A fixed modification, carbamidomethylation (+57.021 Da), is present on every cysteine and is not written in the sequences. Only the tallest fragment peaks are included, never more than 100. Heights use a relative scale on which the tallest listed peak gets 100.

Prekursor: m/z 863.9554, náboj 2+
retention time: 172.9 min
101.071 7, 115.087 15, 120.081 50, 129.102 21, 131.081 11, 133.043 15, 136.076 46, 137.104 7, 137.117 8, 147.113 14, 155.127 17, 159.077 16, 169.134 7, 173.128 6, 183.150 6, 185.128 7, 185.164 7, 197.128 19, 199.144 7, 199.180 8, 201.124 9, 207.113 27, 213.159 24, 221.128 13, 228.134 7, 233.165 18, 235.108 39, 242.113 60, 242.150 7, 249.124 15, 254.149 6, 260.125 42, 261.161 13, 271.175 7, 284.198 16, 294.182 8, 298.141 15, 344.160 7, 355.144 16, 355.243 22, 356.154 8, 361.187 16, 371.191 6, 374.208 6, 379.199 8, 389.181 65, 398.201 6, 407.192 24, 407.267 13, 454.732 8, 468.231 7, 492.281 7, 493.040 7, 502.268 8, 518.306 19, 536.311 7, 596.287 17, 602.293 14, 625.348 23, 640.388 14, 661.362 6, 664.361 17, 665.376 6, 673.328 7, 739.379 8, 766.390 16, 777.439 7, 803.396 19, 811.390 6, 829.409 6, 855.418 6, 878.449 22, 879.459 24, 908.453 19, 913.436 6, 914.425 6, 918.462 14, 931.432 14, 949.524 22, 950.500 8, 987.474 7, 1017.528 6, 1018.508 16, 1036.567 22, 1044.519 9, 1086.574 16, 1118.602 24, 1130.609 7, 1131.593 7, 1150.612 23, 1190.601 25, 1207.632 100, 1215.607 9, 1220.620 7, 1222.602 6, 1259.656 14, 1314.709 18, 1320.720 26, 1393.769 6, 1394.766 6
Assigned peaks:
- y1, 147.113
- y2, 294.182
- y3, 407.267
- y4, 536.311
- y5, 664.361
- y8, 949.524
- y9, 1036.567
- y10, 1150.612
- y11, 1207.632
- y12, 1320.720
- b2, 159.077
- b3, 260.125
- b4, 407.192
- y1-H2O, 129.102
- y4-H2O, 518.306
- y11-NH3, 1190.601
- b3-H2O, 242.113
- b4-H2O, 389.181
- b5-H2O, 502.268
- b7-H2O, 673.328
- a2, 131.081
- a4, 379.199
- internal IQE, 371.191
- immonium Q, 101.071
- immonium F, 120.081
Sequence: ASTFIGNSTAIQELFK, probability 0.99
Mods: none; Elemental formula: C78H123N19O25; Explained intensity: 40%; Cleavages seen: 12 of 15; Neutral mass: 1725.896 Da

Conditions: This sample is of Homo sapiens origin. Conditions of this sample: material: FFPE prostate tissue; extract: whole cell protein extract; method: super-SILAC spike-in, SAX fractionation, Q Exactive. Frag. method: HCD.